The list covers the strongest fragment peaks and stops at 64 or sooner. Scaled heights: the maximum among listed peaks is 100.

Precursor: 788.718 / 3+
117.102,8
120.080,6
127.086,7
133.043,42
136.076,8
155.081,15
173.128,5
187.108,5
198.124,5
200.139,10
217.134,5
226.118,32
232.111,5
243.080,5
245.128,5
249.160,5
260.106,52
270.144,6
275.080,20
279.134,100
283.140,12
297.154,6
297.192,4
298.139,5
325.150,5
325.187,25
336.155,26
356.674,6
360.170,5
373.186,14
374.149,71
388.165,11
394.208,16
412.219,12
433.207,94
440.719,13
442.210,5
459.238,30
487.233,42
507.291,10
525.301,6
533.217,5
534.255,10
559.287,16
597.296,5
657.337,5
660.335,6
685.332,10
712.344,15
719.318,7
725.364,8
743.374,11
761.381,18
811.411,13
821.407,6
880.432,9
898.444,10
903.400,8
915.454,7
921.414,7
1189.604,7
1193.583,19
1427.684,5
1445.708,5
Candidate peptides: {"VC[+57.0215]NIPQVSIC[+57.0215]PFQK[+58.0055]TTPGPY": "75%"}
Precursor neutral mass: 2363.132 Da
Peak annotations: 279.134: y2, 336.155: y3, 433.207: y4, 534.255: y5, 821.407: y7, 1193.583: y10, 597.296: y10++, 260.106: b2, 374.149: b3, 487.233: b4, 712.344: b6, 811.411: b7, 898.444: b8, 880.432: b8-H2O, 232.111: a2, 459.238: a4, 127.086: internal PG-CO, 155.081: internal PG, 187.108: internal VS, 198.124: internal PQ-CO, 217.134: internal PF-CO, 226.118: internal PQ, 245.128: internal PF, 275.080: internal C[+57.0215]N, 325.187: internal NIP, 373.186: internal PFQ, 388.165: internal C[+57.0215]NI, 412.219: internal PQVS, 525.301: internal PQVSI, 533.217: internal C[+57.0215]PFQ, 559.287: internal PFQK[+58.0055], 660.335: internal PFQK[+58.0055]T, 685.332: internal PQVSIC[+57.0215], 761.381: internal PFQK[+58.0055]TT, 120.080: imm(F), 133.043: imm(C(cam)), 136.076: imm(Y)

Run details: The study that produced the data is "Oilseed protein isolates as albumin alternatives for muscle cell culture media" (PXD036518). Sample conditions: organism: Brassica napus; material: rapeseed protein isolate; extract: alkaline extraction, acid precipitation, soluble at pH 7.2, ultrafiltration 3 kDa. Proteins were digested with trypsin. The measurements used Orbitrap Exploris 480 as the mass spectrometer and HCD for fragmentation.